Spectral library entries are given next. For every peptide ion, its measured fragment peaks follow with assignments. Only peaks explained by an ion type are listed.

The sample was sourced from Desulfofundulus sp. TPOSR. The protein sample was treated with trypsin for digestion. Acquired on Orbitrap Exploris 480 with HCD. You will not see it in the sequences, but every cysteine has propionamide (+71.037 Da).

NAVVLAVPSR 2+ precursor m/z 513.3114
158.093 24 a_2
171.150 6 internal VV-CO
175.120 14 y_1
185.165 3 internal VL-CO
186.088 37 b_2
199.145 5 internal VV
213.161 3 internal VL
257.161 6 a_3
267.148 5 b_3-H2O
268.130 9 b_3-NH3
285.157 58 b_3
342.179 10 y_3-NH3
359.204 14 y_3
384.223 13 b_4
458.275 13 y_4
529.311 47 y_5
642.396 69 y_6
741.464 100 y_7
840.531 27 y_8
Probability: 99%

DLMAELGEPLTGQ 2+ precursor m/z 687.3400
104.053 24 imm(M)
147.077 50 y_1
187.073 39 y_2-NH3
201.125 28 a_2
204.100 56 y_2
229.120 43 b_2
284.128 63 internal GEP
305.148 36 y_3
360.163 24 b_3
497.275 24 y_5-H2O
515.285 100 y_5
560.240 25 b_5
Probability: 99%

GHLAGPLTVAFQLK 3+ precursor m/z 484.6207
120.082 31 imm(F)
129.103 36 y_1-H2O
195.088 27 b_2
260.199 16 y_2
267.147 21 b_6²⁺
308.174 31 b_3
347.174 45 internal AFQ
436.232 100 b_5
533.282 22 b_6
535.319 36 y_4
606.361 99 y_5
646.372 36 b_7
705.432 33 y_6
729.410 31 b_8-H2O
747.423 31 b_8
806.469 34 y_7
Probability: 99%

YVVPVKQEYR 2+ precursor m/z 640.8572
136.077 11 imm(Y)
169.135 9 internal VP-CO
175.121 9 y_1
197.129 3 internal VP
235.145 37 a_2
263.140 67 b_2
338.185 9 y_2
362.198 10 y_5²⁺
411.730 3 y_6²⁺
460.255 55 y_7²⁺
467.226 3 y_3
509.791 23 y_8²⁺
595.285 7 y_4
723.387 12 y_5
822.450 8 y_6
919.504 100 y_7
1018.577 15 y_8
Probability: 99%